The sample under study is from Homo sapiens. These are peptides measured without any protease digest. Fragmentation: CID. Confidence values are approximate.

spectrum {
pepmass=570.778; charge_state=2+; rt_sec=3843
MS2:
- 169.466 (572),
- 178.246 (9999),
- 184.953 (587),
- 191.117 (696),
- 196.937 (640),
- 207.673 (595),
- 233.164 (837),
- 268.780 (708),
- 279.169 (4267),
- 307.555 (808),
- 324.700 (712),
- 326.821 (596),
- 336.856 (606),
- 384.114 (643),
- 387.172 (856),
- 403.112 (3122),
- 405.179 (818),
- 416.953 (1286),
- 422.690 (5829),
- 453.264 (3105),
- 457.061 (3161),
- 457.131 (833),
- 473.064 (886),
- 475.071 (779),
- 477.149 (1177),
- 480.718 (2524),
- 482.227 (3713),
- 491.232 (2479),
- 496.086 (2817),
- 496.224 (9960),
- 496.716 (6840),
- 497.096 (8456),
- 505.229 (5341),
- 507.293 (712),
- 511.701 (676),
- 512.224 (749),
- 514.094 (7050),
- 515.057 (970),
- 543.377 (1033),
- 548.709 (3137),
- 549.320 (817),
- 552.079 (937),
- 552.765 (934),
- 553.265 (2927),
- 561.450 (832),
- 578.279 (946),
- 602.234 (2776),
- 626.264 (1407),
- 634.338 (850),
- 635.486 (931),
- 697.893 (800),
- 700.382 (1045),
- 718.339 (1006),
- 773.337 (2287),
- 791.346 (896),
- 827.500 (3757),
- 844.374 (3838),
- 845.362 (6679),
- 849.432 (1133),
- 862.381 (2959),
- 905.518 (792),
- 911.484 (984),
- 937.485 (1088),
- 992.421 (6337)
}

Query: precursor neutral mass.
1139.541 Da, which is the difference m/z − 1.00728 multiplied by 2.

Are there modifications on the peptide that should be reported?
None.

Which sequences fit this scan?
1) QYSQHFAFI 0.98

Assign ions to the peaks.
b8-H2O²⁺: 496.22
b8-NH3²⁺: 496.72
b7-NH3: 845.36
b8-NH3: 992.42
b7-H2O²⁺: 422.69
b8²⁺: 505.23
y2: 279.17
b7-H2O: 844.37
b7: 862.38
b6-H2O: 773.34
b5-H2O: 626.26
y7: 849.43
b6: 791.35
b6-H2O²⁺: 387.17
y5: 634.34

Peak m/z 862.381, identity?
The ion b7 gives the peak at m/z 862.381; it corresponds to the first 7 residues (QYSQHFA), charge 1+.

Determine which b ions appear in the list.
b6, b7 and b8.

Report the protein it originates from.
Zinc finger ZZ-type and EF-hand domain-containing protein 1 (ZZEF1, O43149), residues 2321 to 2329.

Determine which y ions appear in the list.
y2, y5 and y7.